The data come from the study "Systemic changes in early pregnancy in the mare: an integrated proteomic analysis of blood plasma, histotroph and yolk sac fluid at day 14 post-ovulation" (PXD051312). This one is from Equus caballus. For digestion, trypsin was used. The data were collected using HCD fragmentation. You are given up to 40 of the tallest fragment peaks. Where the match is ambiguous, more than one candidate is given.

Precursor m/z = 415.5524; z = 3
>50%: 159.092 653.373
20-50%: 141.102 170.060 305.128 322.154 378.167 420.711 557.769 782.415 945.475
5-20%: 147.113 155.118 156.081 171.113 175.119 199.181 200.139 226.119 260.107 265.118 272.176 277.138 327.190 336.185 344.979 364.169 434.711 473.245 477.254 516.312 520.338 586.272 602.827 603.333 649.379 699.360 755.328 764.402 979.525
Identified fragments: y4 (516.312), y5 (653.373), y5(2+) (327.190), y6 (782.415), y7 (945.475), y7(2+) (473.245), y6-18 (764.402), y8-17(2+) (557.769), b6-17(2+) (434.711), a2 (272.176), HRLI internal (520.338), YEHR internal (586.272), imm. W (159.092)
Match: IWYEHRLID
Match confidence: 99%
Elemental formula: C59H85N15O15 | Theoretical neutral mass: 1243.6350 Da | Intensity explained: 48% | Bonds covered: 4 of 8 | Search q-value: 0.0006 | Termini: one end was not made by the enzyme | Residues whose order the peaks leave open: I1-W2, R6-D9